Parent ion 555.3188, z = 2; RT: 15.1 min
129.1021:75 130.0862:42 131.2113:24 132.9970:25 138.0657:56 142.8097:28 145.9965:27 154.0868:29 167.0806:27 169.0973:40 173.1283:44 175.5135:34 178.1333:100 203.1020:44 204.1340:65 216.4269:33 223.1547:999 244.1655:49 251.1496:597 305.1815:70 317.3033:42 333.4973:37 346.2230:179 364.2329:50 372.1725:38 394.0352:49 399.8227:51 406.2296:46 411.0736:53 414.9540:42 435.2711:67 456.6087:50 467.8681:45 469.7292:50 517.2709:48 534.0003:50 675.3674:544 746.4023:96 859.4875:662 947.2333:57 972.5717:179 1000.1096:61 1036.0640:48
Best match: HILAPATTTGK, probability 0.99
Elemental formula: C49H84N14O15 | Theoretical neutral mass: 1108.6241 Da | Share of listed intensity explained: 76% | Backbone bonds with an ion: 7 of 10 | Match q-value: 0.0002 | Source protein: Electron transfer flavoprotein subunit alpha (THSYN_06235, A0A2K8U4S9) | Position in protein: 86-96 | Taxon: Candidatus Thiodictyon | Stretches of unproven order: P5-T7, G10-K11
Annotation:
129.1021 75 y1-H2O
130.0862 42 y1-NH3
131.2113 24 unassigned
132.9970 25 unassigned
138.0657 56 unassigned
142.8097 28 unassigned
145.9965 27 unassigned
154.0868 29 unassigned
167.0806 27 unassigned
169.0973 40 int AP
173.1283 44 unassigned
175.5135 34 unassigned
178.1333 100 unassigned
203.1020 44 int TT
204.1340 65 y2
216.4269 33 unassigned
223.1547 999 a2
244.1655 49 unassigned
251.1496 597 b2
305.1815 70 y3
317.3033 42 unassigned
333.4973 37 unassigned
346.2230 179 b3-H2O
364.2329 50 b3
372.1725 38 unassigned
394.0352 49 unassigned
399.8227 51 unassigned
406.2296 46 y4
411.0736 53 unassigned
414.9540 42 unassigned
435.2711 67 b4
456.6087 50 unassigned
467.8681 45 unassigned
469.7292 50 unassigned
517.2709 48 unassigned
534.0003 50 unassigned
675.3674 544 y7
746.4023 96 y8
859.4875 662 y9
947.2333 57 unassigned
972.5717 179 y10
1000.1096 61 unassigned
1036.0640 48 unassigned

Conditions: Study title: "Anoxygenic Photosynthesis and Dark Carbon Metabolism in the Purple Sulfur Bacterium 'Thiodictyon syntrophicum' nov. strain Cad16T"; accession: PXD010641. Organism(s): Candidatus Thiodictyon syntrophicum str. Cad16. Experimental condition: strain: Cad16T; genome: GCA_002813775.1; material: cells from in situ dialysis bag culture; medium: autotrophic Pfennig's medium II; setting: Lake Cadagno chemocline, in situ. The proteins were cleaved with trypsin. Mass spectrometer Q Exactive, fragmentation HCD.